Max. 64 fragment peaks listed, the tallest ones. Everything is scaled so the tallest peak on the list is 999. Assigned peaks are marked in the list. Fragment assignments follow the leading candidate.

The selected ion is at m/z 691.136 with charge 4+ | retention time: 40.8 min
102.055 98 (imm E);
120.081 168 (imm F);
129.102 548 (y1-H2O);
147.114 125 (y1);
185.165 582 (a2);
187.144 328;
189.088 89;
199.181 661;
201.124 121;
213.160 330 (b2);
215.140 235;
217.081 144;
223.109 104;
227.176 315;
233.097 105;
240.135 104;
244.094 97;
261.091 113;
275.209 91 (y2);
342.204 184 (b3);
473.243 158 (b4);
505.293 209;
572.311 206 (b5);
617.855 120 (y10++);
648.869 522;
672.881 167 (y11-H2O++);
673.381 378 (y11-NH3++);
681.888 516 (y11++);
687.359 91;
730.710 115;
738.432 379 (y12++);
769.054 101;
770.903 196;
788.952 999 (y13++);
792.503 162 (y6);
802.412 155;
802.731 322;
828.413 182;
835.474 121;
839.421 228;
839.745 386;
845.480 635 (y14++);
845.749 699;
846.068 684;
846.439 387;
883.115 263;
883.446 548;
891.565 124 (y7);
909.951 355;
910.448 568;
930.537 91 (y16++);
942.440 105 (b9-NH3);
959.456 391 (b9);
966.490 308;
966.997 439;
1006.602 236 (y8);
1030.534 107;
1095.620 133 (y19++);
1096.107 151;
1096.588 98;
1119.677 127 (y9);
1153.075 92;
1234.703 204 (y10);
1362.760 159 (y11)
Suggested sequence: LVEMVSENGLITIQDIDVFKELKK, probability 99%
Modified residues: none; Intensity explained: 43%; Bond coverage: 17 of 23; From protein: Uncharacterized protein (MMP1278, Q6LXS0); Location: 86-109; Organism: Methanococcus maripaludis; Measured neutral mass: 2760.515 Da

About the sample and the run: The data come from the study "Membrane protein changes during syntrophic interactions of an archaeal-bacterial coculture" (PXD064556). The study's record names Nitratidesulfovibrio vulgaris str. Hildenborough and Methanococcus maripaludis S2. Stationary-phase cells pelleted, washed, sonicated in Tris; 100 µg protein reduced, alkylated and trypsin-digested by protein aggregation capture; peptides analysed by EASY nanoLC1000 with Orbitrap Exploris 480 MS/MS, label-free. Sample conditions: treatment: monoculture; material: whole cells; medium: CCMA medium, anaerobic, 37 °C; time: stationary phase. The protease used was trypsin. MS instrument: Orbitrap Exploris 480 | fragmentation: HCD.